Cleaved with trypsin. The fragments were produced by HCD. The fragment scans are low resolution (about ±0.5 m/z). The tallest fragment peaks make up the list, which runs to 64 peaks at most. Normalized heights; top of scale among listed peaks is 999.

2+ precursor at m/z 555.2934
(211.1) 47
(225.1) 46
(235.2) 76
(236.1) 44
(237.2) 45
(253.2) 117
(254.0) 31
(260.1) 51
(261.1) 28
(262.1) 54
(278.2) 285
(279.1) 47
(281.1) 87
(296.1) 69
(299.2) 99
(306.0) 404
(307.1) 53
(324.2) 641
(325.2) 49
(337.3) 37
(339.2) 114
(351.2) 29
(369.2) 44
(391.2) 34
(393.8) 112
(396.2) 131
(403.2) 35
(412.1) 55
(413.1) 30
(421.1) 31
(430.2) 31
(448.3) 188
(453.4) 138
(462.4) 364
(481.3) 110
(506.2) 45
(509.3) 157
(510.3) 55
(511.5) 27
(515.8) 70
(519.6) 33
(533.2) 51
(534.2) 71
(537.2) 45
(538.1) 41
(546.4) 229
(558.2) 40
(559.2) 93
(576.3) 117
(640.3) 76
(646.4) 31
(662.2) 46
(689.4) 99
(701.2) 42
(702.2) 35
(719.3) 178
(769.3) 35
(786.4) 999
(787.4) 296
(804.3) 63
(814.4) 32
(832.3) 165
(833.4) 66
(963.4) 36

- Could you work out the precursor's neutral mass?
  Mass (neutral) 1108.572 Da, computed as (m/z − 1.00728) × 2.

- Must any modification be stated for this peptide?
  No, there is none to report.

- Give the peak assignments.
  260.1  y2-18
278.2  y2
296.1  a3
306.0  b3-18
324.2  b3
391.2  y3
393.8  y7^2
403.2  b4-18
421.1  b4
430.2  y4-18
448.3  y4
462.4  y8^2
506.2  a5
534.2  b5
546.4  precursor-18^2
559.2  y5-17
576.3  y5
662.2  b6
689.4  y6
719.3  b7
786.4  y7
787.4  y7+i
814.4  b8-18
832.3  b8
833.4  b8+i
963.4  b9

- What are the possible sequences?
  1. ADHPIQGLMK	99%

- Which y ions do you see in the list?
  y2, y3, y4, y5, y6, y7 and y8.